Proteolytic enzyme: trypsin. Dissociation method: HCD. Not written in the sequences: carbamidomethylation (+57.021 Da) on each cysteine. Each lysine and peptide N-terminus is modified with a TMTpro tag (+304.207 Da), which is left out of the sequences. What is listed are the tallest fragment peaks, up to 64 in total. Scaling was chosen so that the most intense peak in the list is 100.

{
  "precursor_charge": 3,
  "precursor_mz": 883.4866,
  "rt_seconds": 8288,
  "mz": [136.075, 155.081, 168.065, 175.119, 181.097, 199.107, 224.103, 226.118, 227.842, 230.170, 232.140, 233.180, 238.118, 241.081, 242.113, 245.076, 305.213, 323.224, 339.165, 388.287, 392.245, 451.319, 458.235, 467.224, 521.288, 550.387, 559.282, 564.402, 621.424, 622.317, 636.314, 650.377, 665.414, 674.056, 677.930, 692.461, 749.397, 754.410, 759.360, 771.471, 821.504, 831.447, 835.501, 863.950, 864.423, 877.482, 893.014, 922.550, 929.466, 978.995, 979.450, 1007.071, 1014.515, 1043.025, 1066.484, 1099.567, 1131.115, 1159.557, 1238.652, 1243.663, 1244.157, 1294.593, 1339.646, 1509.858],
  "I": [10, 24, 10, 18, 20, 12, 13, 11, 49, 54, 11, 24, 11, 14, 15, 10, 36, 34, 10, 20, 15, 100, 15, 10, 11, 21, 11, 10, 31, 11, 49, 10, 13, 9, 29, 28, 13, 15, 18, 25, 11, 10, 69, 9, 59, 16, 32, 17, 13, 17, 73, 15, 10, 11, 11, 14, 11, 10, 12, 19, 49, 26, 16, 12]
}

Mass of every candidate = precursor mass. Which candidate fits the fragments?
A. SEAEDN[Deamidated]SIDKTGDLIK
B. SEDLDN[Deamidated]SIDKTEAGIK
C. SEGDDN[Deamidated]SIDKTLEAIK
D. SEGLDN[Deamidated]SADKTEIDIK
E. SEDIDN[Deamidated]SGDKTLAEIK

Candidate B, SEDLDN[Deamidated]SIDKTEAGIK. Matches (b and y ions) = 6 for A, 23 for B, 6 for C, 6 for D and 14 for E.

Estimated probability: 99%
Marked peaks:
y1: 451.319
b6: 979.450
y10^2: 835.501
b5: 864.423
b3: 636.314
whole tag: 305.213
y11^2: 893.014
y3: 621.424
y7^2: 677.930
y4: 692.461
b9: 1294.593
y6: 922.550
b12^2: 978.995
precursor-H2O^3: 877.482
y13^2: 1007.071
b1: 392.245
b15^2: 1099.567
b4: 749.397
y5: 821.504
b7: 1066.484
b14^2: 1043.025
b2: 521.288
b13^2: 1014.515
internal ED: 245.076
y2: 564.402
b10^2: 863.950